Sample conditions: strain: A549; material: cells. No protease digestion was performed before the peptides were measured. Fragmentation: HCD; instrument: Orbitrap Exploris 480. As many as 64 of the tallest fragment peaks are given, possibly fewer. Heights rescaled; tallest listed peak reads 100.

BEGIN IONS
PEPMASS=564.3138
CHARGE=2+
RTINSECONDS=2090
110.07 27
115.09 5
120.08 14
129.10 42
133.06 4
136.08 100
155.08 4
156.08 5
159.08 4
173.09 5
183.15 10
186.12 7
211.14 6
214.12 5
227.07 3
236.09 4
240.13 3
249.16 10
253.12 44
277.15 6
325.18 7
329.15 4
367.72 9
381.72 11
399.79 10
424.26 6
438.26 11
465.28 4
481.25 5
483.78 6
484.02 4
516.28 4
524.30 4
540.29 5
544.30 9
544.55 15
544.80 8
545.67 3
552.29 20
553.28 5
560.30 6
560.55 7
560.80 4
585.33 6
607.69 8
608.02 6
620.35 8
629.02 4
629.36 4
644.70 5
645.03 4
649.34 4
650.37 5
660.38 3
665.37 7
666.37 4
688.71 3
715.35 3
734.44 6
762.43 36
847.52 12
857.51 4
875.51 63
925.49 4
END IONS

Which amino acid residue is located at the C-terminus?
A = alanine.

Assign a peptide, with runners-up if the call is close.
SKGHAAPILYA
Probability correct: 98%

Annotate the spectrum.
{"Y immonium": 136.08, "b(9)": 875.51, "y(2)": 253.12, "b(8)": 762.43, "H immonium": 110.07, "b(6)": 552.29, "a(9)": 847.52, "b(8)(2+)": 381.72, "b(9)(2+)": 438.26, "internal LY-28": 249.16, "internal PI-28": 183.15, "internal KG": 186.12, "b(7)(2+)": 325.18, "a(8)": 734.44, "internal LY": 277.15, "internal PI": 211.14, "b(5)": 481.25, "a(6)": 524.30, "b(7)": 649.34, "b(9)-18": 857.51, "internal AAP": 240.13}

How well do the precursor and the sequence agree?
The error is -0.4 ppm, given a calculated m/z of 564.3140.

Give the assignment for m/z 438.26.
m/z 438.26 is b(9)(2+): the first 9 residues (SKGHAAPIL), charge 2+.